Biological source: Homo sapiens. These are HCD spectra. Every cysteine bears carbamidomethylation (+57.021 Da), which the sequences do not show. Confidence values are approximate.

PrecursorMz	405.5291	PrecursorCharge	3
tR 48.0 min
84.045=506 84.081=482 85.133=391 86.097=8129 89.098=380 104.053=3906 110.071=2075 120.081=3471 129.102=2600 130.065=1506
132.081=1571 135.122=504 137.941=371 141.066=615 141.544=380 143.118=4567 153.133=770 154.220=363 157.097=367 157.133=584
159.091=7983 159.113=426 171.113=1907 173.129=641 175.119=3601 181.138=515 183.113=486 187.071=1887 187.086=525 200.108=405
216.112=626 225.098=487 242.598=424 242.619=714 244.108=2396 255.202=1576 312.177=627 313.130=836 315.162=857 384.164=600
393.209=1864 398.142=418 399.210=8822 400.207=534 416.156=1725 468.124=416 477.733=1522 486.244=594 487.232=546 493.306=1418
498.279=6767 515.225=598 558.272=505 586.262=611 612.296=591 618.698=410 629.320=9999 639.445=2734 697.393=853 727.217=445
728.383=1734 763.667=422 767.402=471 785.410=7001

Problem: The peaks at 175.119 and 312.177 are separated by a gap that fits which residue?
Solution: For a gap of 137.058, the match is histidine (H), with residue mass 137.059.

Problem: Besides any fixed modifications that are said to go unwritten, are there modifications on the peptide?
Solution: Yes, as follows: deamidation on N2.

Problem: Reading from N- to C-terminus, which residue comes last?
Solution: That is arginine (R).

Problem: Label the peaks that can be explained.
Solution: {"175.119": "y1 +R", "312.177": "y2 +H", "399.210": "y3 +S", "200.108": "y3(2+)", "498.279": "y4 +V", "629.320": "y5 +M", "315.162": "y5(2+)", "728.383": "y6 +V", "785.410": "y7 +G", "393.209": "y7(2+)", "486.244": "y8(2+) +W", "187.071": "b2 +AN(deam)", "586.262": "b6", "612.296": "y5-NH3", "767.402": "y7-H2O", "477.733": "y8-NH3(2+)", "129.102": "int GV-CO", "157.097": "int GV", "216.112": "int GW-CO", "225.098": "int SH", "244.108": "int GW", "416.156": "int N(deam)GWG", "104.053": "immonium M", "110.071": "immonium H", "159.091": "immonium W"}

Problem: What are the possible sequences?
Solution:
- AN(deam)GWGVMVSHR (0.99)

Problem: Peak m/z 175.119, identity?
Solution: Ion: y1. m/z: 175.119. Corresponds to the last residue (R), charge 1+.

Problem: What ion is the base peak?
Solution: The signal at m/z 629.320 is annotated y5: the last 5 residues (MVSHR), charge 1+.

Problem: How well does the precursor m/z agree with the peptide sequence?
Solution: With a calculated m/z of 405.5294, the error comes to -0.6 ppm.